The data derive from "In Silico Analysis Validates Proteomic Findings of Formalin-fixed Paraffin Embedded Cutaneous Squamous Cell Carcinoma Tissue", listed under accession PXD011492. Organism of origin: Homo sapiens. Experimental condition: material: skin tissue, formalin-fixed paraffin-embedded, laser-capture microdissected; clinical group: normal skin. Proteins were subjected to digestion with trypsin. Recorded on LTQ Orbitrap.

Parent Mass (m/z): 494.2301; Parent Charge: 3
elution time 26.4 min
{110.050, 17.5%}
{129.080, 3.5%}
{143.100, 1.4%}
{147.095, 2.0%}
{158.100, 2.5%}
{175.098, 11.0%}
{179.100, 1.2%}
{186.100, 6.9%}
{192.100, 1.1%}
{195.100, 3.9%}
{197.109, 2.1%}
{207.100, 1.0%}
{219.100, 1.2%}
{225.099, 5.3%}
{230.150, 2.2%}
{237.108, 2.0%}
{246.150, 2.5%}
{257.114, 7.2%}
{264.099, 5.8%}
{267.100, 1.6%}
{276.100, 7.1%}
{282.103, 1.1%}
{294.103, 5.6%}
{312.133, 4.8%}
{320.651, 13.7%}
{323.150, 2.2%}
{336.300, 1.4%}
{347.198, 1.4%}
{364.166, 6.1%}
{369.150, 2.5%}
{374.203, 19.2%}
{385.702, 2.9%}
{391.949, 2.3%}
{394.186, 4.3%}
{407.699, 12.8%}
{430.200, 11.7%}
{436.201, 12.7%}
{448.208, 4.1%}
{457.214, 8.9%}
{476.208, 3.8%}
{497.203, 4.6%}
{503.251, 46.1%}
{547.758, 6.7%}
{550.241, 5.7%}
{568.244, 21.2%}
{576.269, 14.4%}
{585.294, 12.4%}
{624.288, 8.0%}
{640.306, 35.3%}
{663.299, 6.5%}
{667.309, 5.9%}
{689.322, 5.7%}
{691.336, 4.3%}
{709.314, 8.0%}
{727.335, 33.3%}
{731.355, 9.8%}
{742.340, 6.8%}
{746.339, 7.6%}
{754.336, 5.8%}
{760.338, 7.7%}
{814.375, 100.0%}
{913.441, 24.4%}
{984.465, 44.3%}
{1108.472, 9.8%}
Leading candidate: SSHGQAVSSHEQAR
Posterior probability: 99%
Not ruled out: nothing close
PTMs: none | Calculated mass: 1479.6815 Da | Precursor mass error: -8.8 ppm | Matched intensity: 60% | Neutral mass: 1479.668 Da | Peptide ends: one end was not made by the enzyme | Residues the ladder does not order: S1-H3, E11-Q12, A13-R14
Ions assigned:
{110.050, 17.5%} <none>
{129.080, 3.5%} <none>
{143.100, 1.4%} <none>
{147.095, 2.0%} <none>
{158.100, 2.5%} <none>
{175.098, 11.0%} <none>
{179.100, 1.2%} <y3-NH3^2>
{186.100, 6.9%} <none>
{192.100, 1.1%} <none>
{195.100, 3.9%} <none>
{197.109, 2.1%} <none>
{207.100, 1.0%} <none>
{219.100, 1.2%} <none>
{225.099, 5.3%} <int. SH>
{230.150, 2.2%} <none>
{237.108, 2.0%} <none>
{246.150, 2.5%} <y2>
{257.114, 7.2%} <none>
{264.099, 5.8%} <none>
{267.100, 1.6%} <none>
{276.100, 7.1%} <none>
{282.103, 1.1%} <none>
{294.103, 5.6%} <none>
{312.133, 4.8%} <b3>
{320.651, 13.7%} <none>
{323.150, 2.2%} <none>
{336.300, 1.4%} <none>
{347.198, 1.4%} <none>
{364.166, 6.1%} <none>
{369.150, 2.5%} <b4>
{374.203, 19.2%} <none>
{385.702, 2.9%} <none>
{391.949, 2.3%} <none>
{394.186, 4.3%} <none>
{407.699, 12.8%} <y7^2>
{430.200, 11.7%} <none>
{436.201, 12.7%} <none>
{448.208, 4.1%} <none>
{457.214, 8.9%} <none>
{476.208, 3.8%} <none>
{497.203, 4.6%} <b5>
{503.251, 46.1%} <y4>
{547.758, 6.7%} <y10-H2O^2>
{550.241, 5.7%} <b6-H2O>
{568.244, 21.2%} <b6>
{576.269, 14.4%} <y11-H2O^2>
{585.294, 12.4%} <y11^2>
{624.288, 8.0%} <none>
{640.306, 35.3%} <y5>
{663.299, 6.5%} <none>
{667.309, 5.9%} <b7>
{689.322, 5.7%} <none>
{691.336, 4.3%} <none>
{709.314, 8.0%} <none>
{727.335, 33.3%} <y6>
{731.355, 9.8%} <none>
{742.340, 6.8%} <none>
{746.339, 7.6%} <none>
{754.336, 5.8%} <b8>
{760.338, 7.7%} <none>
{814.375, 100.0%} <y7>
{913.441, 24.4%} <y8>
{984.465, 44.3%} <y9>
{1108.472, 9.8%} <none>